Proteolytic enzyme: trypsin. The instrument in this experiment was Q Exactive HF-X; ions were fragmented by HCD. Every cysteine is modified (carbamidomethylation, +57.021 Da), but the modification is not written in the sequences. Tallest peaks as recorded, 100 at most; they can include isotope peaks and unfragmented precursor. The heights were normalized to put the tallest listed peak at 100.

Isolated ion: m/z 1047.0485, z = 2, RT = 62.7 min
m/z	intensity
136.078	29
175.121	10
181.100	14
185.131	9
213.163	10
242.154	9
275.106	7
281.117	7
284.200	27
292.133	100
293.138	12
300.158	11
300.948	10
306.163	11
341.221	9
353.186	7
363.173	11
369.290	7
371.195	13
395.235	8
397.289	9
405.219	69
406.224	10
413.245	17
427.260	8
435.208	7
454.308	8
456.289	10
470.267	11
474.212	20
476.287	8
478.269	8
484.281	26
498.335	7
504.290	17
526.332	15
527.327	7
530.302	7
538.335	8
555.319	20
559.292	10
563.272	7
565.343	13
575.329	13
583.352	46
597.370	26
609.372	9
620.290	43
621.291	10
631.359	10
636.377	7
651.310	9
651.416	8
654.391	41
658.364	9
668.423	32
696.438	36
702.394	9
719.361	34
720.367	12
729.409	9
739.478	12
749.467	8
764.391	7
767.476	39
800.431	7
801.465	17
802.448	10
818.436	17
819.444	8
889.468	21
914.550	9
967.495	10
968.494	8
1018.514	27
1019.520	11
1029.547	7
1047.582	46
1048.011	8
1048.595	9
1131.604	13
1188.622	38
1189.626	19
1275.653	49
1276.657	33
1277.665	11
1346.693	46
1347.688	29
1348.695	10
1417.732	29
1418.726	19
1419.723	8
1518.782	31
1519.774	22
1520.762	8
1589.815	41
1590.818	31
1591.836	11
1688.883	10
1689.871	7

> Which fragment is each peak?
y1 at 175.121, y2 at 306.163, y3 at 435.208, y4 at 563.272, y5 at 620.290, y6 at 719.361, y7 at 818.436, y8 at 889.468, y9 at 1018.514, y10 at 1131.604, y11 at 1188.622, y13 at 1346.693, y14 at 1417.732, y15 at 1518.782, y16 at 1589.815, y17 at 1688.883, b2 at 292.133, b3 at 405.219, b4 at 504.290, b5 at 575.329, b2-NH3 at 275.106, b6-H2O at 658.364, b7-H2O at 729.409, int LV at 213.163, int QL at 242.154, int LVA at 284.200, int GLE at 300.158, int QLV at 341.221, int GLEA at 371.195, int LEAV at 413.245, immonium Y at 136.078, b2 13C at 293.138, b3 13C at 406.224, y5 13C at 621.291, y6 13C at 720.367, y7 13C at 819.444, y9 13C at 1019.520, y11 13C at 1189.626, y13 13C at 1347.688, y13 13C2 at 1348.695, y14 13C at 1418.726, y14 13C2 at 1419.723, y15 13C at 1519.774, y16 13C at 1590.818

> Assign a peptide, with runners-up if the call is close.
YQLVATAASGLEAVVGQEMR
Reliability: good

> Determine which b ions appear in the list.
b2, b3, b4 and b5.

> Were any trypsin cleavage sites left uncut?
It has none.

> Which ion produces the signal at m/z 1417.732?
That peak, m/z 1417.732, is y14: the last 14 residues (AASGLEAVVGQEMR), charge 1+.